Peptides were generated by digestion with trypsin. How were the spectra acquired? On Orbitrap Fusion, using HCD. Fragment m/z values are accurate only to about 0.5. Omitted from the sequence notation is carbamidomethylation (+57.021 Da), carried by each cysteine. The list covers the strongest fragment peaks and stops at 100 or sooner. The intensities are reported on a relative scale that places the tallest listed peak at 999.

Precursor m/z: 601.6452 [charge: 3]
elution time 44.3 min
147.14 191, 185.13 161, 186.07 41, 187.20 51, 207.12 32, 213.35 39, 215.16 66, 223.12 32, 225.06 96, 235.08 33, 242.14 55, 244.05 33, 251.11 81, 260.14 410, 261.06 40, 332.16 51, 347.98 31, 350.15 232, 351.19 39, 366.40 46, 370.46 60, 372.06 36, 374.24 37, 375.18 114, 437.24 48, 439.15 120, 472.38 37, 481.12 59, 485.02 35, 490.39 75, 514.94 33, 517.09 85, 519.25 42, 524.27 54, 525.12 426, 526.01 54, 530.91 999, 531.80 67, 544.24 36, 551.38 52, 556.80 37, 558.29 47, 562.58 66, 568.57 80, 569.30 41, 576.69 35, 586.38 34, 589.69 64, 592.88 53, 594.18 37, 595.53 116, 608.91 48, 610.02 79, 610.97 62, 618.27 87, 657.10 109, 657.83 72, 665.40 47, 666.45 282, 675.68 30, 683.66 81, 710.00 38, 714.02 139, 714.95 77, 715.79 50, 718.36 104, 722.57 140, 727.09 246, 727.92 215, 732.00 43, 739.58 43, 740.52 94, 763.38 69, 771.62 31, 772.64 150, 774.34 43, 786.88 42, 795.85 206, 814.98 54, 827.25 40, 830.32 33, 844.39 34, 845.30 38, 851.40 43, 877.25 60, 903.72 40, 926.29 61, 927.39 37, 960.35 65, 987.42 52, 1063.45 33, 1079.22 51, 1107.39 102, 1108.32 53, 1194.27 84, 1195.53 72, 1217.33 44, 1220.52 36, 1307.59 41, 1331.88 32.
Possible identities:
1) VLHSFGEGVHHLDN(deam)LK | 99%
Modifications: deamidation on N14
Chemical formula: C81H123N23O24
Calculated monoisotopic mass: 1801.9111 Da
Bonds covered: 10 of 15
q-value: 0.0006
Order not shown by the fragments: V1-L2, F5-E7, G8-V9, H11-L12
Identified fragments: 147.14 (y1), 260.14 (y2), 375.18 (y3), 740.52 (y6), 439.15 (y7++), 517.09 (y9++), 683.66 (y12++), 727.09 (y13++), 795.85 (y14++), 530.91 (y14+++), 350.15 (b3), 437.24 (b4), 1063.45 (b10), 657.10 (b12++), 772.64 (b14++), 242.14 (y2-H2O), 718.36 (y13-H2O++), 525.12 (y14-H2O+++), 332.16 (b3-H2O), 185.13 (a2), 595.53 (p-H2O+++), 351.19 (b3 isotope)